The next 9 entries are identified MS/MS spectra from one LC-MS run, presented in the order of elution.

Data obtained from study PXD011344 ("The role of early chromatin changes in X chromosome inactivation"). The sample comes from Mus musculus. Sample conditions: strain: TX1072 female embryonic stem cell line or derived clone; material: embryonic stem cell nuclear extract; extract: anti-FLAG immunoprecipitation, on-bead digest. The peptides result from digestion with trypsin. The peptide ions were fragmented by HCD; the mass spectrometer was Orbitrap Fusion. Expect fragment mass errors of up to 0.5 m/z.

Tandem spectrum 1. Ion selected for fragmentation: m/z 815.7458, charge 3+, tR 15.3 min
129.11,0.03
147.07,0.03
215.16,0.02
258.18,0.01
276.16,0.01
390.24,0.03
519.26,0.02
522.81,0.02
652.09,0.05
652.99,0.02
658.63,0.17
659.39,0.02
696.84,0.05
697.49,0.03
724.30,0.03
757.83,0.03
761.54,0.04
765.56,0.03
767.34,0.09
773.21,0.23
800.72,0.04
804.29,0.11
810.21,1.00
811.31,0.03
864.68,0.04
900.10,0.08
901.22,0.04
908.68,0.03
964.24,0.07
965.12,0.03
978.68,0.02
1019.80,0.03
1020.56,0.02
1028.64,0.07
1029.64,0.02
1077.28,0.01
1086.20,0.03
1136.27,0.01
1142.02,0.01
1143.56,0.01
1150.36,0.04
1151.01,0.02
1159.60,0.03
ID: ELDDTRASREEILAQAKENEK
Assignment confidence: 0.90
Explained peaks: 773.21 -> y20+++ or a7+; 658.63 -> y17+++; 767.34 -> b20+++ or y20-NH3+++; 900.10 -> b16++; 964.24 -> b17++; 1028.64 -> b18++; 652.09 -> b11++; 696.84 -> y18+++; 864.68 -> b15++; 800.72 -> b14++; 390.24 -> y3+; 147.07 -> y1+; 129.11 -> y1-H2O+; 522.81 -> b9++; 519.26 -> y4+; 276.16 -> y2+; 1143.56 -> y10+

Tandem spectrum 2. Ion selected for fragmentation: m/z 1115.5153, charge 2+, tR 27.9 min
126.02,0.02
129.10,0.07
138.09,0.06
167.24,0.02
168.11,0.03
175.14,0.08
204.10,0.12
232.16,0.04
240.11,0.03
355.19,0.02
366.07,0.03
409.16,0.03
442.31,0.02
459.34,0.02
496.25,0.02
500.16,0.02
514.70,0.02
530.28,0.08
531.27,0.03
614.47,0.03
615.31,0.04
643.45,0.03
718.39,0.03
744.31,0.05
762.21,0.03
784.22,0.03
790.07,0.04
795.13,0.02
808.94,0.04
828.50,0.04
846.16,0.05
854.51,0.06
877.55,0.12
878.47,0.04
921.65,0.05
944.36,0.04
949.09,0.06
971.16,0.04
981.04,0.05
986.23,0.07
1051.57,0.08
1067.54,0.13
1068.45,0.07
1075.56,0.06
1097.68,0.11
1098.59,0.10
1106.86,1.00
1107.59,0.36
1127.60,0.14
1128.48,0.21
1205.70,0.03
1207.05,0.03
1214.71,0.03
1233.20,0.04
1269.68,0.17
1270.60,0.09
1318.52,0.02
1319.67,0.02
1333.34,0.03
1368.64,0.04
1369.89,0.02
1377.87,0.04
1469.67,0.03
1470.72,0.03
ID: QMEKDETVSDCSPHIANIGR
Assignment confidence: 0.99
Explained peaks: 1106.86 -> p-H2O++; 1269.68 -> y12+; 1067.54 -> y10+; 877.55 -> y8+; 1270.60 -> y12+ isotope; 175.14 -> y1+; 530.28 -> y5+; 1051.57 -> y19++; 1068.45 -> y10+ isotope; 921.65 -> y17++; 744.31 -> b6-NH3+; 944.36 -> b8-NH3+; 878.47 -> y8+ isotope; 615.31 -> b5-NH3+; 1368.64 -> y13+; 1469.67 -> y14+; 531.27 -> y5+ isotope; 1470.72 -> y14+ isotope; 643.45 -> y6+; 500.16 -> b4-NH3+; 442.31 -> y4-NH3+; 459.34 -> y4+

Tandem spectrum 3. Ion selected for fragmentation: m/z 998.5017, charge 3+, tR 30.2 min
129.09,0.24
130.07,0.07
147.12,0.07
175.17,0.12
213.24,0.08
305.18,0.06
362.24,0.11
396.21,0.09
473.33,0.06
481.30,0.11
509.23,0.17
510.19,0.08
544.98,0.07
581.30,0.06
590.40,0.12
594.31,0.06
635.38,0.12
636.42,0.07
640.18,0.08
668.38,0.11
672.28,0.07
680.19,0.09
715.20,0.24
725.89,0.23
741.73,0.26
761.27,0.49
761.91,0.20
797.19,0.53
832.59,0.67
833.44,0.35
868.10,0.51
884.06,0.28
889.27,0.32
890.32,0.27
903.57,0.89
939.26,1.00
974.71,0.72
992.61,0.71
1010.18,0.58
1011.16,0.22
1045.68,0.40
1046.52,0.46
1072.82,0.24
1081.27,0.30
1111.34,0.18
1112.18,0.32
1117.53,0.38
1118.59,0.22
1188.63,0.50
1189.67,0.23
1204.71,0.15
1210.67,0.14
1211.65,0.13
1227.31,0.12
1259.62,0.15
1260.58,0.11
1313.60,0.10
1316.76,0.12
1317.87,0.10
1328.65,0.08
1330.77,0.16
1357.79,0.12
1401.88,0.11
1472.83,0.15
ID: [-17.0265]-QQAYRDKLAQQHAAAAAAAAAATNQQGSAK
Assignment confidence: 0.99
Explained peaks: 939.26 -> b18++; 903.57 -> b17++; 974.71 -> b19++; 992.61 -> p-H2O+++; 832.59 -> b15++; 1010.18 -> b20++; 797.19 -> b14++; 868.10 -> b16++; 1188.63 -> y13+; 761.27 -> b13++; 1046.52 -> y11+; 1045.68 -> b21++; 1117.53 -> y12+; 1081.27 -> b22++; 129.09 -> y1-H2O+; 715.20 -> y7-NH3+ or b22-H2O+++; 725.89 -> b12++; 1189.67 -> y13+ isotope; 1118.59 -> y12+ isotope; 1330.77 -> y15+; 1259.62 -> y14+; 1472.83 -> y17+; 1316.76 -> b26++; 1401.88 -> y16+; 362.24 -> y4+; 1313.60 -> b11+; 147.12 -> y1+; 473.33 -> y5-NH3+; 305.18 -> y3+

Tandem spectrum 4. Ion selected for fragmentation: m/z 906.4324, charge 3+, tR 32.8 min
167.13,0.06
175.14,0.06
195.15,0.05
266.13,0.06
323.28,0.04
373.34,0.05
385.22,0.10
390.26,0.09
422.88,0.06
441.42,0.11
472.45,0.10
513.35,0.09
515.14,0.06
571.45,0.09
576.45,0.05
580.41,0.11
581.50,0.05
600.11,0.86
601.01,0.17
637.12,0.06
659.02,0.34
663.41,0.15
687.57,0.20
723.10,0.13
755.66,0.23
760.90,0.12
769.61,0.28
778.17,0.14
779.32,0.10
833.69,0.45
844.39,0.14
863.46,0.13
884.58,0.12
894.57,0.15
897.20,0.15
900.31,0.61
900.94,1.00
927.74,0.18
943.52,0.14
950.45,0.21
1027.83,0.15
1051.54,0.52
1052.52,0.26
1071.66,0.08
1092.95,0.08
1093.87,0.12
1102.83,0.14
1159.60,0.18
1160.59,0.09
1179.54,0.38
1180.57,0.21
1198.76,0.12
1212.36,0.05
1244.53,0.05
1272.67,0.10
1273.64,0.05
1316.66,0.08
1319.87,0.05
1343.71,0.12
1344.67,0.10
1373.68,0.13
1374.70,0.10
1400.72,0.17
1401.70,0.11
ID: NNRQPYAVSELAGHQTSAESWGTGR selected as M+1
Assignment confidence: 0.90
Explained peaks: 900.31 -> p-H2O+++; 1051.54 -> y10+; 833.69 -> b15++; 1179.54 -> y11+; 659.02 -> y12++; 769.61 -> b14++; 1052.52 -> y10+ isotope; 950.45 -> y9+; 1180.57 -> y11+ isotope; 687.57 -> y13++; 927.74 -> b17++; 1159.60 -> b10+; 1400.72 -> b13+; 663.41 -> y6+; 1027.83 -> b19++; 844.39 -> b7+ or y16++; 778.17 -> y22+++; 1102.83 -> y21++; 943.52 -> b8+; 723.10 -> y14++; 863.46 -> y8+; 1373.68 -> y13+; 1343.71 -> b12+; 580.41 -> b10++; 1401.70 -> b13+ isotope; 385.22 -> b3+; 1344.67 -> b12+ isotope; 472.45 -> b8++; 1374.70 -> y13+ isotope; 1272.67 -> b11+; 513.35 -> b4+; 1160.59 -> b10+ isotope; 390.26 -> y4+; 1316.66 -> y12+; 637.12 -> b11++; 167.13 -> y3++; 175.14 -> y1+; 422.88 -> b7++; 1273.64 -> b11+ isotope; 576.45 -> y5+; 373.34 -> y4-NH3+

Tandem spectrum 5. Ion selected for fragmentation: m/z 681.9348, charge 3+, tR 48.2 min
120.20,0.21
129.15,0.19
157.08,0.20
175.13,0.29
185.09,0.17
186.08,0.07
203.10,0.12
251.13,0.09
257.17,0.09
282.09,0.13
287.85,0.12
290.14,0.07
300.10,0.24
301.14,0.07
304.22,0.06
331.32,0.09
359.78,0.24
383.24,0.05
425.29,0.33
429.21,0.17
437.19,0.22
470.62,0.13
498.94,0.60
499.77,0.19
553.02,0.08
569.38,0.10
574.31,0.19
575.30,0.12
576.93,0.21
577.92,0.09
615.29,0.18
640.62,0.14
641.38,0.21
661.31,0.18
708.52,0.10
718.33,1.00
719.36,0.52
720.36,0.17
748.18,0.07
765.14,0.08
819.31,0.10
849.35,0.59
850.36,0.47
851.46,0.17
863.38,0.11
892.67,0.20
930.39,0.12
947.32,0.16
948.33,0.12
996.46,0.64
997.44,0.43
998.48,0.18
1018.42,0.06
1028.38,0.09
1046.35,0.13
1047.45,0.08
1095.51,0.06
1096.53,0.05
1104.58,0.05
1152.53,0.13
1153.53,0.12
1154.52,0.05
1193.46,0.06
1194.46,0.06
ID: ECPSDECGAGVFMGSHFDR
Assignment confidence: 0.90
Explained peaks: 718.33 -> y6+; 996.46 -> y8+; 498.94 -> y8++; 849.35 -> y7+; 719.36 -> y6+ isotope; 997.44 -> y8+ isotope; 425.29 -> y7++; 175.13 -> y1+; 359.78 -> y6++; 437.19 -> y3+; 120.20 -> imm. F; 576.93 -> y10++; 157.08 -> y1-H2O+; 574.31 -> y4+; 661.31 -> y5+; 1152.53 -> y10+; 287.85 -> y4++; 331.32 -> y5++ or b6++; 290.14 -> y2+; 1095.51 -> y9+

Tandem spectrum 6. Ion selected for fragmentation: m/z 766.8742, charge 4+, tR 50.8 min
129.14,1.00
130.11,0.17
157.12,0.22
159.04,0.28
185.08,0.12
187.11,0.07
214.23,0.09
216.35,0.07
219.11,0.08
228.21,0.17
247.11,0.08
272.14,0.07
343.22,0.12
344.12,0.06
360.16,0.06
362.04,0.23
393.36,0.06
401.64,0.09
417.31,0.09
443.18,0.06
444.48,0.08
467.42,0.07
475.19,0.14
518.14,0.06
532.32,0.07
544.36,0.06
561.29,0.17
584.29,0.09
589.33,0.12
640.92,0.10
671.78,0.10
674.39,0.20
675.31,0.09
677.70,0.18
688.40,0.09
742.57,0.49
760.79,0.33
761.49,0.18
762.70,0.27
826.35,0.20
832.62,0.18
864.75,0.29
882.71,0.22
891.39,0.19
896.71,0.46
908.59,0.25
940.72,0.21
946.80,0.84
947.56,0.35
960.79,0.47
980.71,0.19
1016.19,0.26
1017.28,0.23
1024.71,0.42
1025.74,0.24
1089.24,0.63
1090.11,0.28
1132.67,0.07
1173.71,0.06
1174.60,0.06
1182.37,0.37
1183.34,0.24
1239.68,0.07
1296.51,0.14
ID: VKDMDLWEQQEEERITTMQLEREK
Assignment confidence: 0.99
Explained peaks: 129.14 -> y1-H2O+; 946.80 -> y22+++; 1089.24 -> y17++; 960.79 -> y15++; 896.71 -> y14++; 1024.71 -> y16++; 1182.37 -> y18++; 864.75 -> y20+++; 159.04 -> imm. W; 762.70 -> p-H2O++++; 1016.19 -> b16++; 674.39 -> y5+; 826.35 -> y19+++; 228.21 -> b2+; 561.29 -> y4+; 1296.51 -> y20++; 343.22 -> b3+; 589.33 -> b5+; 640.92 -> y15+++; 675.31 -> y5+ isotope; 401.64 -> y6++; 467.42 -> y7++; 544.36 -> y4-NH3+; 518.14 -> y8++

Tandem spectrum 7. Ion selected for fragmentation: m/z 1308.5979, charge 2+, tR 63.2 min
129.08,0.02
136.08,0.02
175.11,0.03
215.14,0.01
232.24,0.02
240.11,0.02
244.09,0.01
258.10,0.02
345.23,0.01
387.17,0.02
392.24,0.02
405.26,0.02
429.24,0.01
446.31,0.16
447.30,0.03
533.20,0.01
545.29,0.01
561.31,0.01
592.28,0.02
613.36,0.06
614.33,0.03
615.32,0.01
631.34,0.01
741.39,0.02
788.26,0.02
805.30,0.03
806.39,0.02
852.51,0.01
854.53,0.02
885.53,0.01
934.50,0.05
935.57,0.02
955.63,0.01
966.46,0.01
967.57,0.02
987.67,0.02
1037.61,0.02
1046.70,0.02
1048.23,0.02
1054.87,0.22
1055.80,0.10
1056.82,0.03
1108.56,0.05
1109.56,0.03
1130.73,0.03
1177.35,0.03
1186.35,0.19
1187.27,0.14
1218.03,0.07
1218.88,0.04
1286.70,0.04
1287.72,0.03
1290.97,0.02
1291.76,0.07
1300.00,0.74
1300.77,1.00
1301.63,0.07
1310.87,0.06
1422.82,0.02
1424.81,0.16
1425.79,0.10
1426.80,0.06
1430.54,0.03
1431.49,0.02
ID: QMREMEENFALEAANYQDTIGR
Assignment confidence: 0.99
Explained peaks: 1300.00 -> p-H2O++; 446.31 -> y4+; 934.50 -> b7+; 1108.56 -> y10+; 447.30 -> y4+ isotope; 1177.35 -> b9-H2O+; 805.30 -> b6+; 1109.56 -> y10+ isotope; 175.11 -> y1+; 935.57 -> b7+ isotope; 806.39 -> b6+ isotope; 966.46 -> y8+; 345.23 -> y3+; 561.31 -> y5+

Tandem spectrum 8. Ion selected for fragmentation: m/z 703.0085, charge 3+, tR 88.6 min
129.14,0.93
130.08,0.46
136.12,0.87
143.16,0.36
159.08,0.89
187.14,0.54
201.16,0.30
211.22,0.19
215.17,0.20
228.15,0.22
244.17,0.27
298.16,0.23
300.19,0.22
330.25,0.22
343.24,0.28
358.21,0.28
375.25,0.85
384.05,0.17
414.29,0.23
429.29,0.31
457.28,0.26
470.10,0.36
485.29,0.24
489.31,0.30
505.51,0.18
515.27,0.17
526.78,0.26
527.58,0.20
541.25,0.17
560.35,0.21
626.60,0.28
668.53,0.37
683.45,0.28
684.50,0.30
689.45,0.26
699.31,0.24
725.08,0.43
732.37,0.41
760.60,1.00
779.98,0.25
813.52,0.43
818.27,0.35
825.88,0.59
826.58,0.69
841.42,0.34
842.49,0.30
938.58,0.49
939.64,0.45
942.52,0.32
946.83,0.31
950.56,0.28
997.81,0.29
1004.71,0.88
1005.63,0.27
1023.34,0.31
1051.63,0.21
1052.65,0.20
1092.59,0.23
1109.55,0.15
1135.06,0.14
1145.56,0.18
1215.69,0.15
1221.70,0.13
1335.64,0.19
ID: VGGGWMALDEFLVKNDPCR
Assignment confidence: 0.90
Explained peaks: 760.60 -> y13++; 129.14 -> a2+; 159.08 -> imm. W; 1004.71 -> y18++; 375.25 -> y3+; 825.88 -> y14++; 725.08 -> y12++; 732.37 -> y6+; 668.53 -> y11++; 358.21 -> y3-NH3+; 457.28 -> b5+; 330.25 -> b7++; 560.35 -> a6+; 1335.64 -> y11+; 1145.56 -> b11-H2O+

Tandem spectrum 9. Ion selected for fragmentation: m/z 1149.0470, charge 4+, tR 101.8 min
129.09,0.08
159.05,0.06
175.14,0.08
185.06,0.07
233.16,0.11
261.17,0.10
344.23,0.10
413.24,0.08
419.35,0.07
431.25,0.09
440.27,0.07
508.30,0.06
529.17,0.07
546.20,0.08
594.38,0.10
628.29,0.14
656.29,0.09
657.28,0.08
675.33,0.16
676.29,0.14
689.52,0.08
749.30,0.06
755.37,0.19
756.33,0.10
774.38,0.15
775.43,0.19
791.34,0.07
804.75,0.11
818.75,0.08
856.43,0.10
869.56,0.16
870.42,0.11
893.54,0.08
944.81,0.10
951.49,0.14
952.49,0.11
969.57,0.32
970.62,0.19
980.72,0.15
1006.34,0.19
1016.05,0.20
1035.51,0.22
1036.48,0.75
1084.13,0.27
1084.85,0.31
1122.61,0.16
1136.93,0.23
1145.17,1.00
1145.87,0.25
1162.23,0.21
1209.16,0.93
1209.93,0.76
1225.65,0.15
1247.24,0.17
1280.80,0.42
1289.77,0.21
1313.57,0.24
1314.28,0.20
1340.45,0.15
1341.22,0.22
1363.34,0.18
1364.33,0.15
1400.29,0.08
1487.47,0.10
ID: FLSNGHVTIPGQQDKDMFQETMEAMRIMGIPEDEQMGLLR
Assignment confidence: 0.90
Explained peaks: 1209.16 -> y31+++; 969.57 -> b9+; 1313.57 -> y34+++; 1136.93 -> b20++; 1289.77 -> y22++; 755.37 -> b7+; 970.62 -> b9+ isotope; 1363.34 -> y23++; 869.56 -> b16++; 980.72 -> y17++; 774.38 -> y20+++; 1225.65 -> y21++; 628.29 -> a6+; 951.49 -> b9-H2O+; 233.16 -> a2+; 756.33 -> b7+ isotope; 856.43 -> b8+; 594.38 -> y10++; 261.17 -> b2+; 656.29 -> b6+; 175.14 -> y1+; 546.20 -> y9++; 440.27 -> y4-H2O+